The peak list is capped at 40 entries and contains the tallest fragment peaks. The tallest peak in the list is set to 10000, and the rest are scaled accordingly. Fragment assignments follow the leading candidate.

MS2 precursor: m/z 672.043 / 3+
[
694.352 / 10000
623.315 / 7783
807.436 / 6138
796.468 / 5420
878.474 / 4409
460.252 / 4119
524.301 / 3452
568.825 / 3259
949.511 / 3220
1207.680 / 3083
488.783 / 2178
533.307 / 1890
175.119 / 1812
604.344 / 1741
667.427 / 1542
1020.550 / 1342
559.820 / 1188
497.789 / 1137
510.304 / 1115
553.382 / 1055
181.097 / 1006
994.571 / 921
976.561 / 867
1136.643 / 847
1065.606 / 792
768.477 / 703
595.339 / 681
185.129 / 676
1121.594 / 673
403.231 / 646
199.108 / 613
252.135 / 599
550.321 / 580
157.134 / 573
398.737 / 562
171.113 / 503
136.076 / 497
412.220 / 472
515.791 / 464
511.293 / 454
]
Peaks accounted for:
Imm-Y: 136.076
internal AI-28: 157.134
internal GL: 171.113
y1: 175.119
internal AI: 185.129
y3: 403.231
y4: 460.252
y5: 623.315
y6: 694.352
y7: 807.436
y8: 878.474
y9: 949.511
y10: 1020.550
y11: 1121.594
b11: 1136.643
b12: 1207.680
Sequences that fit:
1) (carb)-VLPIINEATAAAIAYGLDR (prob. 0.99)
Molecular formula: C90H148N24O28 | Matched intensity: 59% | Bond coverage: 10 of 18 | From protein: Putative heat shock 70 kDa protein 7 (HSPA7, P48741) | Position in protein: 171-189 | Residues whose order the peaks leave open: V1-A8, L17-D18

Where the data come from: This sample is of Homo sapiens origin. Enzyme used for proteolysis: trypsin. These are HCD spectra.